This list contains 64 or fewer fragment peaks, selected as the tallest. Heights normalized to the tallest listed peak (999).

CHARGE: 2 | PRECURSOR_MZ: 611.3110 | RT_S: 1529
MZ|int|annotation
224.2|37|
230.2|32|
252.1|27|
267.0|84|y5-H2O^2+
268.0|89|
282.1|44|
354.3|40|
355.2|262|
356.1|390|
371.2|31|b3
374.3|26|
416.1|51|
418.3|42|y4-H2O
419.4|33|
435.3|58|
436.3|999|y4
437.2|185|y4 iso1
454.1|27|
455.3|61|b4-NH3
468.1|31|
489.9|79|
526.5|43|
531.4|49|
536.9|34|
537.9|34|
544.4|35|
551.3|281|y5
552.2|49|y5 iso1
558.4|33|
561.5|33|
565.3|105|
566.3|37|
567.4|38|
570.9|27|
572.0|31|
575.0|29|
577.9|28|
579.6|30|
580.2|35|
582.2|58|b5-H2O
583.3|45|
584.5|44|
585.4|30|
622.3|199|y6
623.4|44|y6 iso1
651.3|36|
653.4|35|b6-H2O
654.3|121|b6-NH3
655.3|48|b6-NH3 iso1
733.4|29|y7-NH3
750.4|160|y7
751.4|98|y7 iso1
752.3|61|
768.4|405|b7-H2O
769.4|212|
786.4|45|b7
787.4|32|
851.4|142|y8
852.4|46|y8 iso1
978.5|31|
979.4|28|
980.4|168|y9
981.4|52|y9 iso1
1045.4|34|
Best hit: QLETQADPTGR(+6)
Estimated confidence: near certain
Other candidates: none close
PTMs: a heavy SILAC label on R11; Monoisotopic mass: 1220.6093 Da; Error: -1.5 ppm; Cleavages seen: 6 of 10; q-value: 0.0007; Protein match: Myeloid differentiation primary response protein MyD88 (MYD88, Q99836); Observed mass: 1220.607 Da; Residues whose order the peaks leave open: Q1-L2, P8-R11

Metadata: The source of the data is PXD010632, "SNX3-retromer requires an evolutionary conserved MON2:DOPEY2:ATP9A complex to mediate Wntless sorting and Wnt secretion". Sample organism: Homo sapiens. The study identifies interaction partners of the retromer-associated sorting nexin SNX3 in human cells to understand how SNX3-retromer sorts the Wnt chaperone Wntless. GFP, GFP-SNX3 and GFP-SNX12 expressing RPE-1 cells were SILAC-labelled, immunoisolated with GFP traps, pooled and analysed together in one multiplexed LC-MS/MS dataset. SILAC-labelled (light/medium/heavy) RPE-1 cells lysed in NP40 buffer; GFP nanotrap immunoisolation; pooled beads eluted in LDS buffer; SDS-PAGE separation; LC-MS/MS on LTQ Orbitrap Velos. Conditions of this sample: strain: RPE-1; material: cell lysate; extract: GFP nanotrap immunoprecipitation; silac channels: GFP (light), GFP-SNX3 (medium), GFP-SNX12 (heavy). The digesting enzyme was trypsin. Mass spectrometer LTQ Orbitrap Velos, fragmentation CID. Fragment masses are of low resolution, good to about 0.5 m/z.